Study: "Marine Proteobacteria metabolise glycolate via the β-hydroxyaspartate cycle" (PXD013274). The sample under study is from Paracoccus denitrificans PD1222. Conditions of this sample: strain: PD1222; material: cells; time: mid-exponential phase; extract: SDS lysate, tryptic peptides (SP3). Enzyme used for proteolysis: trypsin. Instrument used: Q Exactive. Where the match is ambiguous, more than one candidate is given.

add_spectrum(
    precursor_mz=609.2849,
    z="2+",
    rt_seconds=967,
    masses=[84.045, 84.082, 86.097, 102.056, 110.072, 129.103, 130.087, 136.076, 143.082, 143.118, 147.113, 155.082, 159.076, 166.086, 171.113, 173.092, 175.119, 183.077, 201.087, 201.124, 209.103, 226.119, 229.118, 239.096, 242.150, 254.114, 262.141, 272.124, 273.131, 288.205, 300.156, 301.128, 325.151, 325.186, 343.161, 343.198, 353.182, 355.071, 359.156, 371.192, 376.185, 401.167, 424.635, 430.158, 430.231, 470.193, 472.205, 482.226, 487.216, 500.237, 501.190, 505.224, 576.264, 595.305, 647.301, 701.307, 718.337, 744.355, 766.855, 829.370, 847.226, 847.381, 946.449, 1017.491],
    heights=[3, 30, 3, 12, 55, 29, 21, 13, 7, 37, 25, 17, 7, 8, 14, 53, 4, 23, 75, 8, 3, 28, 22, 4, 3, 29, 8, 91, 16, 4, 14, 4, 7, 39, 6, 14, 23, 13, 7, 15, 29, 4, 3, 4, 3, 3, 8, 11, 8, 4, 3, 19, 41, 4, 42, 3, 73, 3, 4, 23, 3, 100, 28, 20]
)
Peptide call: EAAVEAAAENDK
Probability: 99%
Competing matches: none in contention
Mods: none
Elemental formula: C49H80N14O22
Theoretical neutral mass: 1216.5572 Da
Error: -1.6 ppm
Matched intensity: 79%
Bonds covered: 10 of 11
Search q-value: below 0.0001
From protein: Toxic anion resistance family protein (Pden_2951, A1B691)
Protein positions: 206-217
Organism: Paracoccus denitrificans
Neutral mass: 1216.555 Da
Identified fragments: 84.05: imm. E-H2O, 84.08: imm. K-NH3, 102.06: a1, 129.10: y1-H2O, 130.09: y1-NH3, 143.08: int. AA, 143.12: int. AV-CO, 147.11: y1, 171.11: int. AV, 173.09: a2, 183.08: b2-H2O, 201.09: b2, 201.12: int. VE-CO, 229.12: int. VE, 242.15: int. AAV, 254.11: b3-H2O, 262.14: y2, 272.12: b3, 300.16: int. AVE, 343.16: int. EAAA, 343.20: a4, 353.18: b4-H2O, 359.16: y3-NH3, 371.19: b4, 376.19: y3, 430.16: int. AEND, 482.23: b5-H2O, 487.22: y4-H2O, 500.24: b5, 505.22: y4, 576.26: y5, 647.30: y6, 701.31: y7-NH3, 718.34: y7, 829.37: y8-H2O, 847.38: y8, 946.45: y9, 1017.49: y10